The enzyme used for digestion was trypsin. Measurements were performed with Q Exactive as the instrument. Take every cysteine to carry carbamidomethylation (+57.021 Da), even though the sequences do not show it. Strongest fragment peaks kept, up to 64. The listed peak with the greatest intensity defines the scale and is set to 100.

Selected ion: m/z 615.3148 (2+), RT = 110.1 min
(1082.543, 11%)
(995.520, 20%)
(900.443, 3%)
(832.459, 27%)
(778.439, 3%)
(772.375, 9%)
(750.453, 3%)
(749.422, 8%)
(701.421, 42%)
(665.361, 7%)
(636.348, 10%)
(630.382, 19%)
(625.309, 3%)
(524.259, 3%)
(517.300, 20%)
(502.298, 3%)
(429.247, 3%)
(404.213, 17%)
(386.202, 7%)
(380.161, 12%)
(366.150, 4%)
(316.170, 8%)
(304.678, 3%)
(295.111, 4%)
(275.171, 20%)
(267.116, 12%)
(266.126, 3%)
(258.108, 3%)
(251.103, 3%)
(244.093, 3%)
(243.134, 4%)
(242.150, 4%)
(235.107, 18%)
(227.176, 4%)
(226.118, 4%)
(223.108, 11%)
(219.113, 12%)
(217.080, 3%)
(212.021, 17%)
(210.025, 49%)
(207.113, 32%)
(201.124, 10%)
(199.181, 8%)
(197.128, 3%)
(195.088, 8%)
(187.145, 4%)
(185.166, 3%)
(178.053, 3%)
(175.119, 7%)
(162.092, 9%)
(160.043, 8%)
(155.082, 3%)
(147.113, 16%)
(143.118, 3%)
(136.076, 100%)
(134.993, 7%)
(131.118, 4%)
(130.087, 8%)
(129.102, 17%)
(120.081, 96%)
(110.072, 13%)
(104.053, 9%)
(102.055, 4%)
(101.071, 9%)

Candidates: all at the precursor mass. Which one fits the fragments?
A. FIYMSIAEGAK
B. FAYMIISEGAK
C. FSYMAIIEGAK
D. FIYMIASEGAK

The answer is C. b and y ions matched in the spectrum: 4 for A, 5 for B, 10 for C and 4 for D.

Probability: 99%
Fragment assignments: y1 = 147.11; y3 = 275.17; y4 = 404.21; y5 = 517.30; y6 = 630.38; y7 = 701.42; y8 = 832.46; y9 = 995.52; y10 = 1082.54; b2 = 235.11; y1-H2O = 129.10; y1-NH3 = 130.09; y2-NH3 = 201.12; y4-H2O = 386.20; b3-H2O = 380.16; a2 = 207.11; internal II-CO = 199.18; internal SY-CO = 223.11; internal II = 227.18; internal IE = 243.13; internal SY = 251.10; internal EGA = 258.11; internal YM-CO = 267.12; internal YM = 295.11; internal MAI = 316.17; internal YMA = 366.15; imm. E = 102.06; imm. M = 104.05; imm. F = 120.08; imm. Y = 136.08